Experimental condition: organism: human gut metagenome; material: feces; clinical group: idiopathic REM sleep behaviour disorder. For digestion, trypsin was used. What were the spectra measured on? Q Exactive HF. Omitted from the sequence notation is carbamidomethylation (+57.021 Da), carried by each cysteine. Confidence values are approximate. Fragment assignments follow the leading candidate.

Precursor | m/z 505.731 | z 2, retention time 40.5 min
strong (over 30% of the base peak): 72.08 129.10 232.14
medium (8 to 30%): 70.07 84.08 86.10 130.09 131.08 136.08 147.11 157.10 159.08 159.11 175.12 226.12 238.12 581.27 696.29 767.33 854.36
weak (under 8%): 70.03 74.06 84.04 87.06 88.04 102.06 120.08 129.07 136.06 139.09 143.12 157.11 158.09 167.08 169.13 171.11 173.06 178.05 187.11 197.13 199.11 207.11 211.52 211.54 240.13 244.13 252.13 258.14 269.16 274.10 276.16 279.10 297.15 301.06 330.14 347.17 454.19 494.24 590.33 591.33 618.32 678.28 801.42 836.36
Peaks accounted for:
m/z 175.12: y1
m/z 232.14: y2
m/z 347.17: y3
m/z 494.24: y4
m/z 581.27: y5
m/z 696.29: y6
m/z 767.33: y7
m/z 854.36: y8
m/z 157.10: b2
m/z 244.13: b3
m/z 158.09: y1-NH3
m/z 330.14: y3-NH3
m/z 678.28: y6-H2O
m/z 139.09: b2-H2O
m/z 226.12: b3-H2O
m/z 297.15: b4-H2O
m/z 129.10: a2
m/z 131.08: internal-SA-CO
m/z 159.08: internal-SA
m/z 159.11: internal-VS-CO
m/z 173.06: internal-DG
m/z 187.11: internal-VS
m/z 240.13: internal-VSA-H2O
m/z 258.14: internal-VSA
m/z 274.10: internal-SAN(+0.98)
m/z 72.08: V immonium
m/z 88.04: D immonium
m/z 120.08: F immonium
Candidate: GVSAN(+0.98)SFDGR - 99%
Modifications: deamidation on N5 | Calculated monoisotopic mass: 1009.4465 Da | Backbone bonds with an ion: 8 of 9 | Measured neutral mass: 1009.447 Da | Order taken from the database: G1-V2